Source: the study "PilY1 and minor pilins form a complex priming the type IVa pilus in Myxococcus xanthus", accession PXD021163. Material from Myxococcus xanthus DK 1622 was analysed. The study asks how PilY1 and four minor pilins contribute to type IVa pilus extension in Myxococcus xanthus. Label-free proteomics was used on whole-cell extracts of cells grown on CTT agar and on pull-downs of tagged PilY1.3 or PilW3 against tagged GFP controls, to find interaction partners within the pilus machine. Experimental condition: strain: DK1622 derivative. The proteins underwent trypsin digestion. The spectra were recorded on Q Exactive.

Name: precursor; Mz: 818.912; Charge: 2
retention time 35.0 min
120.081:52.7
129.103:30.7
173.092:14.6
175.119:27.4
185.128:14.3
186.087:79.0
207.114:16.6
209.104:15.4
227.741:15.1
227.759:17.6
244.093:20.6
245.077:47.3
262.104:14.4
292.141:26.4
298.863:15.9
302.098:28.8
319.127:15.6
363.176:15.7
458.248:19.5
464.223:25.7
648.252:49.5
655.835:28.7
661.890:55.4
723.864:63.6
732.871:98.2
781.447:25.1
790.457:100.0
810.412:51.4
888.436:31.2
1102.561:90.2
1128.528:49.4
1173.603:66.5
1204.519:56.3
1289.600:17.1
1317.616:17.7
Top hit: TAPGHATLSTGANPWR
Posterior probability: 0.90
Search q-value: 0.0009 | From protein: Type I phosphodiesterase/nucleotide pyrophosphatase family protein (MXAN_4457, Q1D3Z5) | Position in protein: 75-90 | Observed mass: 1635.809 Da
Marked peaks: 173.092 [b2], 175.119 [y1], 292.141 [internal-PGH], 363.176 [internal-APGH], 458.248 [y3], 464.223 [b5], 655.835 [y12²⁺], 723.864 [y14-H2O²⁺], 732.871 [y14²⁺], 810.412 [parent-NH3²⁺], 888.436 [y8], 1102.561 [y10], 1173.603 [y11]